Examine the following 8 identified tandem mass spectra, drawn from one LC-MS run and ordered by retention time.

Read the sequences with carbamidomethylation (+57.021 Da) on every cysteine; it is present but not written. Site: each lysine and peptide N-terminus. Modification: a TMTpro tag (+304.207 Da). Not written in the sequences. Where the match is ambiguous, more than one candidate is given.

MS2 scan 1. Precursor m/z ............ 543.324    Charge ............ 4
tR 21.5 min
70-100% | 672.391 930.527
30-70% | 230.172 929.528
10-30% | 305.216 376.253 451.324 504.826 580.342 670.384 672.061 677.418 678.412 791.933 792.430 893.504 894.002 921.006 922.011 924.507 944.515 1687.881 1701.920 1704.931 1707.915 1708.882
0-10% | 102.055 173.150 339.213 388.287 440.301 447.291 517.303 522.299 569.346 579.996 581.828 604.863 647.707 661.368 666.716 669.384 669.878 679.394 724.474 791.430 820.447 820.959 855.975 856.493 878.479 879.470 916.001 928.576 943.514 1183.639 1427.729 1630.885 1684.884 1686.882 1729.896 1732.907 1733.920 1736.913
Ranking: {"AAKEEAERPEK": "99%"}
Fragment assignments:
102.055: E immonium
305.216: cleaved tag
339.213: y3(2+)
376.253: b1
440.301: b3(2+)
447.291: b2
451.324: y1
504.826: b4(2+)
517.303: y6(2+)
569.346: b5(2+)
581.828: y7(2+)
604.863: b6(2+)
669.384: b7(2+)
677.418: y3

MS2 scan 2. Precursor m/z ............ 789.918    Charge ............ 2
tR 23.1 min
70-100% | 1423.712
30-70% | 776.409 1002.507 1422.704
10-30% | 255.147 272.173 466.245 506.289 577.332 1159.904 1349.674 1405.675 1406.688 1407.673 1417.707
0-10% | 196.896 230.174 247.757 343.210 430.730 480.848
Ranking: {"GGSAPEGAAYAAPR": "90%"}
Fragment assignments:
255.147: y2-17
272.173: y2
343.210: y3
506.289: b3
577.332: b4
776.409: y8
1002.507: b9

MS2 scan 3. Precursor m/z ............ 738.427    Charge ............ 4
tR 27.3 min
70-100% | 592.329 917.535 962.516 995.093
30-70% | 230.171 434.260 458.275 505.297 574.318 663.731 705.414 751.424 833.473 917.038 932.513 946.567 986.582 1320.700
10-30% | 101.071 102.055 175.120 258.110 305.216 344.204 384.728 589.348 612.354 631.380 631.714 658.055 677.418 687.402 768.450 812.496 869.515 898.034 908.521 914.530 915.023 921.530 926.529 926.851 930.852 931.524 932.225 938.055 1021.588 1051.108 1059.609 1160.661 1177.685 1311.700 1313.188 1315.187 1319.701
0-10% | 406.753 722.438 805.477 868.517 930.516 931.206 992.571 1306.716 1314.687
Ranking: {"EASLQEPPGKQPAAGLPGRPVSR": "99%"}
Fragment assignments:
101.071: Q immonium
102.055: E immonium
175.120: y1
258.110: int QE
305.216: cleaved tag
384.728: y7(2+)
434.260: b1
458.275: y4
505.297: b2
574.318: b3-18
589.348: y12(2+)
592.329: b3
612.354: y21(4+)
631.380: y16(3+)
631.714: y16(3+) M+1
663.731: y17(3+)
677.418: a4
687.402: b4-18
705.414: b4
751.424: y7-17
768.450: y7
805.477: a5
812.496: int PPGKQ
833.473: b5
898.034: y15(2+)
921.530: y9-17
938.055: y16-17(2+)
946.567: y16(2+)
962.516: b6
986.582: y17-17(2+)
992.571: y10-17
995.093: y17(2+)
1051.108: y18-17(2+)
1059.609: y18(2+)
1160.661: y12-17
1177.685: y12

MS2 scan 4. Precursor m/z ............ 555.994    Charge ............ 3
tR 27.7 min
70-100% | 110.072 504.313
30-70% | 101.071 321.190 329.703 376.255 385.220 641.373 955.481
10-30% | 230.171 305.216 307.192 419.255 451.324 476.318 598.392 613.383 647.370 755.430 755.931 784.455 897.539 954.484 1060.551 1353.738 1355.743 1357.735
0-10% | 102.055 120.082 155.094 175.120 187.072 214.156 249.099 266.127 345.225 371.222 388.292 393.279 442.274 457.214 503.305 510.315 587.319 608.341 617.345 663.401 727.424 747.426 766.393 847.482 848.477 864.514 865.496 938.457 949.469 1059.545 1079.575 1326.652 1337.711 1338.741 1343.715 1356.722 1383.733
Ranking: {"AQHQLGEFK": "99%"}
Fragment assignments:
101.071: Q immonium
102.055: E immonium
110.072: H immonium
120.082: F immonium
187.072: int GE
266.127: int QH
305.216: cleaved tag
321.190: b3(2+)
376.255: b1
385.220: b4(2+)
451.324: y1
476.318: a2
504.313: b2
598.392: y2
613.383: a3
641.373: b3
784.455: y4
864.514: b5-18
865.496: b5-17
897.539: y5

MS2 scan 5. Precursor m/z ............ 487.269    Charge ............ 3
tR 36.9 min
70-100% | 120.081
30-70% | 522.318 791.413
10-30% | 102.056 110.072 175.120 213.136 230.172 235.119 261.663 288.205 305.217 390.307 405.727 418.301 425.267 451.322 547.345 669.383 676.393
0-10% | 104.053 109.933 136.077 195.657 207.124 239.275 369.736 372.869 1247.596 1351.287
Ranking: {"IEEDFPHIR": "99%"}
Fragment assignments:
102.056: E immonium
110.072: H immonium
120.081: F immonium
175.120: y1
207.124: int PH-28
213.136: y3(2+)
235.119: int PH
261.663: y4(2+)
288.205: y2
305.217: cleaved tag
390.307: a1
418.301: b1
425.267: y3
522.318: y4
547.345: b2
669.383: y5
676.393: b3
791.413: b4

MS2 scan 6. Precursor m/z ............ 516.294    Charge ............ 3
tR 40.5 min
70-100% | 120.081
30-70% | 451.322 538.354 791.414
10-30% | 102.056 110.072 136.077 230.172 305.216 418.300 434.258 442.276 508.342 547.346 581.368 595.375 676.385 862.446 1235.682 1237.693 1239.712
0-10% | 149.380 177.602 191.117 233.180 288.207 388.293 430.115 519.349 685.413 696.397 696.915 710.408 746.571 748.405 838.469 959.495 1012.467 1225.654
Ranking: {"ELEDAFSK": "99%"}
Fragment assignments:
102.056: E immonium
120.081: F immonium
305.216: cleaved tag
434.258: b1
451.322: y1
519.349: a2
538.354: y2
547.346: b2
676.385: b3
685.413: y3
791.414: b4
862.446: b5

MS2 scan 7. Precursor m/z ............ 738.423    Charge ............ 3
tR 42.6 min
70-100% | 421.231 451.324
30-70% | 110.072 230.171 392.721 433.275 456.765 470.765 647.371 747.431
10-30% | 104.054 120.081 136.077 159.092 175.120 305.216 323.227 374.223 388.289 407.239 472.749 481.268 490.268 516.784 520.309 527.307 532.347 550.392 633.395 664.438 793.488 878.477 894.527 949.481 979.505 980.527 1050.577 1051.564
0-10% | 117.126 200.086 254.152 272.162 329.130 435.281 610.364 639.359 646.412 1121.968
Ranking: {"QSLNMTAVGITENVK": "99%"}
Fragment assignments:
104.054: M immonium
254.152: int TAV-18
272.162: int TAV
305.216: cleaved tag
433.275: b1
451.324: y1
520.309: b2
550.392: y2
633.395: b3
664.438: y3
747.431: b4
793.488: y4
878.477: b5
894.527: y5
1050.577: b7

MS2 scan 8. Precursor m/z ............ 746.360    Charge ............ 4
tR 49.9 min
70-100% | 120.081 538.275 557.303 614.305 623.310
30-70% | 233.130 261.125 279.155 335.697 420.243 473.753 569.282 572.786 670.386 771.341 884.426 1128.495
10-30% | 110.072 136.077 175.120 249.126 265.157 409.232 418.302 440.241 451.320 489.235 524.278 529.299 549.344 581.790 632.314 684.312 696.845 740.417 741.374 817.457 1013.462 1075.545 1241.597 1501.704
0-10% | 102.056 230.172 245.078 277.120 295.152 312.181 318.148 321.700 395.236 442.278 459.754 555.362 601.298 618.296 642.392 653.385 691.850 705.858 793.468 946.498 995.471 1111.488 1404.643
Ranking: {"DHLFEESTFAPYIDELSDEQHR": "99%"}
Fragment assignments:
102.056: E immonium
110.072: H immonium
120.081: F immonium
136.077: Y immonium
175.120: y1
233.130: int PY-28
245.078: int DE
249.126: int TF
261.125: int PY
277.120: int FE
279.155: b2(2+)
295.152: y2-17
312.181: y2
335.697: b3(2+)
409.232: b4(2+)
420.243: b1
440.241: y3
473.753: b5(2+)
489.235: int PYID
538.275: b6(2+)
557.303: b2
569.282: y4
572.786: b7-18(2+)
581.790: b7(2+)
623.310: b8-18(2+)
632.314: b8(2+)
642.392: a3
670.386: b3
684.312: y5
696.845: b9-18(2+)
705.858: b9(2+)
741.374: b10(2+)
771.341: y6
817.457: b4
884.426: y7
946.498: b5
1013.462: y8
1075.545: b6
1128.495: y9
1404.643: y11
1501.704: y12

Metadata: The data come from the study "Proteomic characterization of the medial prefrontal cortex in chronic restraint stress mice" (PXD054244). organism=Mus musculus. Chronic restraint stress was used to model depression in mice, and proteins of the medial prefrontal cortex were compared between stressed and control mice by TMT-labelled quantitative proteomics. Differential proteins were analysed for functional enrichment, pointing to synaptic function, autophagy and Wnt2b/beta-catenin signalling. Sample conditions: material: medial prefrontal cortex. The peptides come from proteins digested with trypsin. MS used: Orbitrap Fusion Lumos.